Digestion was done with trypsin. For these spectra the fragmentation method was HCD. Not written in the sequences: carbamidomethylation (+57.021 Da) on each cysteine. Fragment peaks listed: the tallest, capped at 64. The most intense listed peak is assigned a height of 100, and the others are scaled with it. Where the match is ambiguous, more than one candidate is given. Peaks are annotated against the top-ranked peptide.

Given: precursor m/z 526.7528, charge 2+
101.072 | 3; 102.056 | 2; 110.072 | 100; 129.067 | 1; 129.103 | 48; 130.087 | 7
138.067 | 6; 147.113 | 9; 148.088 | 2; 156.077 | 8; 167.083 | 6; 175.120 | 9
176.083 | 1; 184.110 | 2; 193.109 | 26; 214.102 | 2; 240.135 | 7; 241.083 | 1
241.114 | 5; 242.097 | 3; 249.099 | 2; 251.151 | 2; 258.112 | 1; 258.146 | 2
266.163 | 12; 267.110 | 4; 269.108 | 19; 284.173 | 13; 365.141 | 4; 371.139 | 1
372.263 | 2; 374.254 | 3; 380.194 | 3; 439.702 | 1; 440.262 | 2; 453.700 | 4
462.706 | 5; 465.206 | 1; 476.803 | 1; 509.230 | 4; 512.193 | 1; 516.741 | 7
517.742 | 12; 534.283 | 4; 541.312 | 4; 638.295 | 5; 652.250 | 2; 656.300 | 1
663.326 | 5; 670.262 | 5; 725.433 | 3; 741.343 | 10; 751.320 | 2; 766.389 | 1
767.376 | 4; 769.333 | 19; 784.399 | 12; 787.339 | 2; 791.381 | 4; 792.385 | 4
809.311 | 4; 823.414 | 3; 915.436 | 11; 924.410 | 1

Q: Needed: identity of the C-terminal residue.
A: Lysine, symbol K.

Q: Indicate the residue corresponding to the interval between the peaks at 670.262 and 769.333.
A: For a gap of 99.071, the match is valine (V), with residue mass 99.068.

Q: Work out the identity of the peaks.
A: 102.06 -> immonium E; 110.07 -> immonium H; 129.10 -> y1-H2O; 130.09 -> y1-NH3; 147.11 -> y1; 240.14 -> internal-TGV-H2O; 241.11 -> a2; 258.15 -> internal-TGV; 266.16 -> y2-H2O; 269.11 -> b2; 284.17 -> y2; 365.14 -> b3-H2O; 440.26 -> y4; 453.70 -> b8²⁺; 512.19 -> b4; 517.74 -> precursor-H2O²⁺; 541.31 -> y5; 652.25 -> b6-H2O; 670.26 -> b6; 741.34 -> a7; 751.32 -> b7-H2O; 766.39 -> y7-H2O; 767.38 -> y7-NH3; 769.33 -> b7; 784.40 -> y7; 915.44 -> y8

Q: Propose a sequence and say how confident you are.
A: HMNETGVHK
Match probability: 99%

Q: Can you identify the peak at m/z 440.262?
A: That peak, m/z 440.262, is y4: the last 4 residues (GVHK), charge 1+.

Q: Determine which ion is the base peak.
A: m/z: 110.072 | Ion: immonium H | Description: the immonium ion of histidine